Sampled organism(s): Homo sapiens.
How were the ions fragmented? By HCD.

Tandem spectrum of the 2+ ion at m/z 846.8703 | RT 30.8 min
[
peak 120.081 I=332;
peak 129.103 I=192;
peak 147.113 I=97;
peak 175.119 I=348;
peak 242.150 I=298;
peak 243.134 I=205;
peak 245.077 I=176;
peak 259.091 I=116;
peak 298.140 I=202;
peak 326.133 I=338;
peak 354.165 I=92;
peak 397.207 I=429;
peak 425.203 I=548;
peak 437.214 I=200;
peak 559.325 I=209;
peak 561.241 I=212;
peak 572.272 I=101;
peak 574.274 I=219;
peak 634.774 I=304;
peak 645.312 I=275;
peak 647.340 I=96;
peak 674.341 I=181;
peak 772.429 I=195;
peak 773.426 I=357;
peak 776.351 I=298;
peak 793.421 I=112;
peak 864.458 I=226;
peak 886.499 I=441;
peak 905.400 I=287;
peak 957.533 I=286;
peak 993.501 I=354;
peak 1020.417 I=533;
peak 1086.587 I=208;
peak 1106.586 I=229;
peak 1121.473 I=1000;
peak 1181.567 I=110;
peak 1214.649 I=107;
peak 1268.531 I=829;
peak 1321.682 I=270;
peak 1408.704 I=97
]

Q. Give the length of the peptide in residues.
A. It contains 14 residues.

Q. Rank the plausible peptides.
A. (pyro)-QDVVFTDEMAHFDR
How sure: near certain

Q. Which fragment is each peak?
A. 1121.473 y9 | 1268.531 y10 | 425.203 b4 | 1020.417 y8 | 397.207 a4 | 175.119 y1 | 326.133 b3 | 120.081 F immonium | 634.774 y10^2 | 776.351 y6 | 905.400 y7 | 645.312 y5 | 574.274 y4 | 561.241 y9^2 | 298.140 a3 | 437.214 y3 | 245.077 internal DE | 572.272 b5

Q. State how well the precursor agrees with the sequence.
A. The expected m/z is 846.8698, making the error +0.6 ppm.

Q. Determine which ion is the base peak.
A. m/z 1121.473: y9, the last 9 residues (TDEMAHFDR), charge 1+.

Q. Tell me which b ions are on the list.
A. b3, b4 and b5.